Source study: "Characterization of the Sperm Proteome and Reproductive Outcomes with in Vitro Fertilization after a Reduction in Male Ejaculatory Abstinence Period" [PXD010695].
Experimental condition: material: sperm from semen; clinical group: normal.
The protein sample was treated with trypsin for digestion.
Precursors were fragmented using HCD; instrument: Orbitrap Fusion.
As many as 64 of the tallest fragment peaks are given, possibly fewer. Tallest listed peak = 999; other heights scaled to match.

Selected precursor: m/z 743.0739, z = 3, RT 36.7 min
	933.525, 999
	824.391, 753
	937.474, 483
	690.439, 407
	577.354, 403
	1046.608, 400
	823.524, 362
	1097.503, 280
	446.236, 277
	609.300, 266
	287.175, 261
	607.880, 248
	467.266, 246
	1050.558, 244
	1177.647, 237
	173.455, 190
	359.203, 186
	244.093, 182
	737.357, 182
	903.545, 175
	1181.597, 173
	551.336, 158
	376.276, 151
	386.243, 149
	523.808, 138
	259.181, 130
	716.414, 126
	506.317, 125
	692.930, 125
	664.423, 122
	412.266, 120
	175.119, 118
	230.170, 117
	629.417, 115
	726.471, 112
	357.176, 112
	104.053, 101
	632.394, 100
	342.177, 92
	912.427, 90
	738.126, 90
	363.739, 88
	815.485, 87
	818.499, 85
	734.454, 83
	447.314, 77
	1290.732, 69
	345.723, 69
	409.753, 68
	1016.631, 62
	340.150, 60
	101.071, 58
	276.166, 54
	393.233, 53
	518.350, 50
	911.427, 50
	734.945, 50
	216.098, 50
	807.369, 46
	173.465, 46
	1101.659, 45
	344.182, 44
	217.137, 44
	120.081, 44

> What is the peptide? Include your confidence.
(tmt)-YLALQDLMLLSQYSPSR
Probability: 99%

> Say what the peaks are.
[(933.53, "b6"), (824.39, "y7"), (937.47, "y8"), (690.44, "b4"), (577.35, "b3"), (1046.61, "b7"), (446.24, "y4"), (609.30, "y5"), (1050.56, "y9"), (1177.65, "b8"), (359.20, "y3"), (244.09, "internal-QD"), (737.36, "y6"), (1181.60, "y10"), (506.32, "b2"), (175.12, "y1"), (230.17, "tag ion"), (357.18, "internal-LQD"), (104.05, "M immonium"), (342.18, "y3-NH3"), (818.50, "b5"), (1290.73, "b9"), (101.07, "Q immonium"), (393.23, "b1"), (216.10, "internal-SQ"), (807.37, "y7-NH3")]

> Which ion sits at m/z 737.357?
The ion observed at m/z 737.357 is y6. It represents the last 6 residues (QYSPSR), charge 1+.

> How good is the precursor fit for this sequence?
The error is +3.5 ppm relative to the theoretical m/z of 743.0713.

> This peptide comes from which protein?
Nucleoporin NDC1 (NDC1, Q9BTX1), residues 329 to 345.

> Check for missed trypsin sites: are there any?
No.